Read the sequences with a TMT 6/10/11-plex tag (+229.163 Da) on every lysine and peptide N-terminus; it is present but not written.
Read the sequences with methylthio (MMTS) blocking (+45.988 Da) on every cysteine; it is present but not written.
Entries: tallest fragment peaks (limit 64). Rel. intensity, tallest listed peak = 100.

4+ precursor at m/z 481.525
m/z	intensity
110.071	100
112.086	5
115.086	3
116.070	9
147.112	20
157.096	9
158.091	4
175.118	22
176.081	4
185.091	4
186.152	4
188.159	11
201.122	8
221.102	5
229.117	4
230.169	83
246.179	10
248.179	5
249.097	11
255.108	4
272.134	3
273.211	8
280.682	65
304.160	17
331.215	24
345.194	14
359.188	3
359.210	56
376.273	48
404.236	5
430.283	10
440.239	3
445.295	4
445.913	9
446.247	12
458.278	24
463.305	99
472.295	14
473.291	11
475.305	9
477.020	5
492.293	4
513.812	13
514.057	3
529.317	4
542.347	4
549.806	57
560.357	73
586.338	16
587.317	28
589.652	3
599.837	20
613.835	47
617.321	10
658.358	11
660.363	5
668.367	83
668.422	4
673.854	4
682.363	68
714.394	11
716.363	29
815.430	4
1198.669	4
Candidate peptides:
#1 EVQQIRDQHPSK, probability 0.99
PTMs: only the fixed ones | Matched intensity: 65% | Cleavages seen: 10 of 11 | Residues whose order the peaks leave open: I5-R6
Annotated peaks:
376.27 → y1
463.31 → y2
560.36 → y3
280.68 → y3(2+)
359.21 → b1
458.28 → b2
586.34 → b3
714.39 → b4
492.29 → b6(2+)
549.81 → b7(2+)
613.84 → b8(2+)
682.36 → b9(2+)
445.30 → y2-18
542.35 → y3-18
404.24 → y5-18(2+)
660.36 → y9-18(2+)
673.85 → b9-17(2+)
331.22 → a1
430.28 → a2
477.02 → precursor-18(4+)
157.10 → int(PS-28)
185.09 → int(PS)
272.13 → int(RD)
110.07 → Imm-H
112.09 → Imm-R-17
230.17 → cleaved tag

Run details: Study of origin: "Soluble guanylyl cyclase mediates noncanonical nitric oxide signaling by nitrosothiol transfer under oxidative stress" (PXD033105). The study covers Mus musculus and Rattus norvegicus. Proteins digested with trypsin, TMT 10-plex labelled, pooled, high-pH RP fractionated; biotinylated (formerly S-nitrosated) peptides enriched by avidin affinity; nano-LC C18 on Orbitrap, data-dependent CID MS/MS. Enzyme used for proteolysis: trypsin. Source instrument: Q Exactive HF.